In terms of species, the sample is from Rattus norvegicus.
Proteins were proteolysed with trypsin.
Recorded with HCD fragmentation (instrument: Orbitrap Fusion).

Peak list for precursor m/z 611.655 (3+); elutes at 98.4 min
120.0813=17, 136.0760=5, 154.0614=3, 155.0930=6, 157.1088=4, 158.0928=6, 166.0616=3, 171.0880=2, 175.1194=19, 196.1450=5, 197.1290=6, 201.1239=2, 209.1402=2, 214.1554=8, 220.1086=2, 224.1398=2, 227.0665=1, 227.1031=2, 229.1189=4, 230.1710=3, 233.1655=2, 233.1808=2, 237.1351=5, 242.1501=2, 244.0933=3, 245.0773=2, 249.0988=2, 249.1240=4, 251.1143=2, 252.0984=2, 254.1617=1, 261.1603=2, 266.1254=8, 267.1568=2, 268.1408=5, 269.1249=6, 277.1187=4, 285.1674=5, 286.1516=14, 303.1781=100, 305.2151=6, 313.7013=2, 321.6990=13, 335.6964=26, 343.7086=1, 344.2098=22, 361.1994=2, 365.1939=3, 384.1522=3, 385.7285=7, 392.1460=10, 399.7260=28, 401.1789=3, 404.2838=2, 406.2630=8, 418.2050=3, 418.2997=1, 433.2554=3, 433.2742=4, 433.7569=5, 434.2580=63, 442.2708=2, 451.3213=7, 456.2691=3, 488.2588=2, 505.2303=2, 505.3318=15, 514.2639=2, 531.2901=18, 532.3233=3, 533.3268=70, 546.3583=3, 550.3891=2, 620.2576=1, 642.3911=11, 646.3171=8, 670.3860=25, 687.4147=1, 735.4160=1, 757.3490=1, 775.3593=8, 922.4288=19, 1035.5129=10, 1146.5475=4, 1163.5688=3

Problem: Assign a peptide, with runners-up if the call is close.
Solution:
- [+304.2071]-EVHQIFEDLDQR	almost certain

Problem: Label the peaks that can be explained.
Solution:
120.0813,imm(F)
157.1088,y1-18
158.0928,y1-17
175.1194,y1
201.1239,DL-28 internal
209.1402,VH-28 internal
214.1554,QI-28 internal
227.0665,ED-18 internal
229.1189,DL internal
233.1655,IF-28 internal
237.1351,VH internal
242.1501,QI internal
244.0933,DQ internal
245.0773,ED internal
249.1240,FE-28 internal
261.1603,IF internal
266.1254,HQ internal
277.1187,FE internal
285.1674,y2-18
286.1516,y2-17
303.1781,y2
305.2151,intact tag
335.6964,b3^2
365.1939,VHQ internal
392.1460,FED internal
399.7260,b4^2
401.1789,y3-17
406.2630,a1
418.2050,y3
434.2580,b1
456.2691,b5^2
505.2303,IFED internal
505.3318,a2
514.2639,y4-17
531.2901,y4
533.3268,b2
642.3911,a3
646.3171,y5
670.3860,b3
757.3490,y6-18
775.3593,y6
922.4288,y7
1035.5129,y8
1146.5475,y9-17
1163.5688,y9

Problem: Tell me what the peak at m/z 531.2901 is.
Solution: The ion observed at m/z 531.2901 is y4. It represents the last 4 residues (LDQR), charge 1+.

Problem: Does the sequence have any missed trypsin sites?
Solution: It has none.

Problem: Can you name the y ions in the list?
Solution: y1, y2, y3, y4, y5, y6, y7, y8 and y9.